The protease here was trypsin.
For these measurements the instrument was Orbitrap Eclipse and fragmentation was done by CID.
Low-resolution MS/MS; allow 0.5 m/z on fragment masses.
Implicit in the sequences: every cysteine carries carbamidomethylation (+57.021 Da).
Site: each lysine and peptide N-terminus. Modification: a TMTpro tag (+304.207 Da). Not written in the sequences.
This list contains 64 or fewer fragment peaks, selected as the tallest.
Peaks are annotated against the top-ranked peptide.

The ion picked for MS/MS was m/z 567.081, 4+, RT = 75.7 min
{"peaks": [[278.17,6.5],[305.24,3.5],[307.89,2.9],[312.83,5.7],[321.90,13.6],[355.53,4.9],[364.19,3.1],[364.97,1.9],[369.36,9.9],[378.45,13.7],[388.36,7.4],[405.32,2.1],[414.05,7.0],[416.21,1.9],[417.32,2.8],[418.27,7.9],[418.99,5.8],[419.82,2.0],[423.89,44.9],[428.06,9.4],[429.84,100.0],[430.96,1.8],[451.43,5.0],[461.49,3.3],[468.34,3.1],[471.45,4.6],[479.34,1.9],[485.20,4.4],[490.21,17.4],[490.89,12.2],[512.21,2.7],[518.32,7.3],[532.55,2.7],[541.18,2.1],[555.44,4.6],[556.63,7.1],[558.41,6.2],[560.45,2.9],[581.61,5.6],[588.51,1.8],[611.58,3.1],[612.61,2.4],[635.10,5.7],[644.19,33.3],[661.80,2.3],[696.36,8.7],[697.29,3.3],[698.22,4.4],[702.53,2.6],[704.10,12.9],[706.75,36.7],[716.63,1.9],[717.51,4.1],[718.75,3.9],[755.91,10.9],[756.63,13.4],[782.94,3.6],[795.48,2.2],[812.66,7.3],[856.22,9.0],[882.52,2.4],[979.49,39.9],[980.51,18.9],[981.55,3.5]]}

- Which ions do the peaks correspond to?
  y_5	696.36
y_6 +V	795.48
y_7 +S	882.52
y_8 +P	979.49
y_8++	490.21
y_9++ +K	706.75
y_10++ +V	755.91
y_11++ +L	812.66
y_12++ +S	856.22
b_1 +L	418.27
b_2 +H	555.44
b_3++ +S	321.90
b_4++ +L	378.45
b_5++ +V	428.06
b_6++ +K	644.19
b_4-H2O++	369.36
y_5 isotope	697.29
y_8 isotope	980.51

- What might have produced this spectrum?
  LHSLVKPSVDFVCR
Probability correct: 99%